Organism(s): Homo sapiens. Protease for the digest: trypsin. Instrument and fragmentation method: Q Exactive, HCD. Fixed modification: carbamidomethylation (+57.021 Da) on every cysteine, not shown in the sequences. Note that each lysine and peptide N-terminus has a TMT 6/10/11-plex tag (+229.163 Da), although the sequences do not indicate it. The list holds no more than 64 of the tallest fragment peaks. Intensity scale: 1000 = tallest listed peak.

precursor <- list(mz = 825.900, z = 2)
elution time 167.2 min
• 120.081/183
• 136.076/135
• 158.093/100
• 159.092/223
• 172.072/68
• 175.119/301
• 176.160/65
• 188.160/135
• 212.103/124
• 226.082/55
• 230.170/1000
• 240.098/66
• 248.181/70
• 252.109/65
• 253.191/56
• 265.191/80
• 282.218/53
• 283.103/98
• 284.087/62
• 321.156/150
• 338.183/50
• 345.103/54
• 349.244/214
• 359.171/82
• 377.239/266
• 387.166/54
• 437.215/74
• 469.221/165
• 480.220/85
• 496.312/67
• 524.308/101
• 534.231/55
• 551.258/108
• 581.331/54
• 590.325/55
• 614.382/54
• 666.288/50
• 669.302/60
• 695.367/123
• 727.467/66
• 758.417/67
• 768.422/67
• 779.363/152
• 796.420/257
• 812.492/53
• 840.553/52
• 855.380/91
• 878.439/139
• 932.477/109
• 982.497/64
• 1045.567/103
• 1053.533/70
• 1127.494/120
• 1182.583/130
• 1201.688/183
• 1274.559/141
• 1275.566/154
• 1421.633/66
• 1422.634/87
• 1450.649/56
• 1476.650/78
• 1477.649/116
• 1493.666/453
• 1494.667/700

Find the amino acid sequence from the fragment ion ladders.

Neutral mass 1649.785 Da (precursor m/z 825.900, 2+).

Stepping through the y ions from the C-terminus, beginning from water plus a proton (19.018):
y1 175.119: +156.101 = R
y2 338.183: +163.064 = Y
y3 469.221: +131.038 = M
y5 669.302: +200.081 = tentatively A + E, order unknown
y6 855.380: +186.078 = W
y 1127.494: +272.114 = an unresolved gap
y 1274.559: +147.065 = F
Interval from the last y ion to the full peptide (MH+): 376.23 = F with the terminal +229.16

From the N-terminus, the b series, with one proton (1.007) as its origin:
b1 377.239: +376.232 = F with the terminal +229.16
b2 524.308: +147.069 = F
b3 581.331: +57.023 = G
b4 695.367: +114.036 = N
b5 796.420: +101.053 = T
b6 982.497: +186.077 = W
b7 1053.533: +71.036 = A
b8 1182.583: +129.050 = E
Subtract the last b ion from the whole peptide (MH+, less water): 450.20 = an unresolved gap

The peptide assignment is FFGNTWAEMYR, for which the calculated mass is 1649.786 Da.

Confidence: almost certain, 99%
Labelled peaks: 120.08 (F immonium) | 136.08 (Y immonium) | 158.09 (y1-NH3) | 159.09 (W immonium) | 175.12 (y1) | 230.17 (intact tag) | 321.16 (y2-NH3) | 338.18 (y2) | 349.24 (a1) | 359.17 (int(TWA)) | 377.24 (b1) | 387.17 (int(WAE)) | 469.22 (y3) | 496.31 (a2) | 524.31 (b2) | 581.33 (b3) | 669.30 (y5) | 695.37 (b4) | 768.42 (a5) | 796.42 (b5) | 855.38 (y6) | 982.50 (b6) | 1053.53 (b7) | 1127.49 (y9) | 1182.58 (b8) | 1274.56 (y10) | 1275.57 (y10 iso1)